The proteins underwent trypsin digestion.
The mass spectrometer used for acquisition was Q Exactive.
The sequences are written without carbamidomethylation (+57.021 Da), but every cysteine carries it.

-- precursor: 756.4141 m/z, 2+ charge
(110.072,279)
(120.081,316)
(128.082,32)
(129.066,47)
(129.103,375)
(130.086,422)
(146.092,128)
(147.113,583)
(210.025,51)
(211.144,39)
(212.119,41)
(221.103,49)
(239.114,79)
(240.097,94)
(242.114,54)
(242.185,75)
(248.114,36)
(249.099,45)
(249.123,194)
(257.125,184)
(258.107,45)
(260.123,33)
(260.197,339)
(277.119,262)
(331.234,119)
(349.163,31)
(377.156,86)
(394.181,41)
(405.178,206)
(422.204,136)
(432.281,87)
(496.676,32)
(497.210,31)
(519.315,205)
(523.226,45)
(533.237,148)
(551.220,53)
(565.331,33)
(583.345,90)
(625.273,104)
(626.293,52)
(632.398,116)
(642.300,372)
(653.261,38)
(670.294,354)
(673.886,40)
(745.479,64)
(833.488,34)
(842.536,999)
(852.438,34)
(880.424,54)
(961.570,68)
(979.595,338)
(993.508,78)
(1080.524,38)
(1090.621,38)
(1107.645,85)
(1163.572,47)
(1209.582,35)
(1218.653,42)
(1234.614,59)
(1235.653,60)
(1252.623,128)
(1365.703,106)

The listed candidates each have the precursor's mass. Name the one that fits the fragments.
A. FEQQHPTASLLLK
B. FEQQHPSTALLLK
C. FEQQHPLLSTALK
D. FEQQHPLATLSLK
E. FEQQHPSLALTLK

FEQQHPLLSTALK, labeled C. b and y ions matched: 12 for A, 12 for B, 18 for C, 14 for D and 12 for E.

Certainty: almost certain, 99%
Ions assigned:
842.54 y8
147.11 y1
130.09 y1-NH3
129.10 y1-H2O
642.30 a5
670.29 b5
260.20 y2
979.60 y9
120.08 imm. F
110.07 imm. H
277.12 b2
405.18 b3
519.32 y5
249.12 a2
257.13 internal QQ
533.24 b4
1252.62 b11
331.23 y3
632.40 y6
1365.70 b12
240.10 internal EQ-H2O
583.35 internal PLLSTA
432.28 y4
1107.65 y10
993.51 b8
242.19 y2-H2O
961.57 y9-H2O
745.48 y7
1234.61 b11-H2O
242.11 internal STA-H2O
880.42 b7
1163.57 b10-H2O
258.11 internal EQ
523.23 internal EQQH
394.18 internal QQH
673.89 y12-H2O²⁺
211.14 internal PL
653.26 b5-NH3
1090.62 y10-NH3
852.44 a7
260.12 internal STA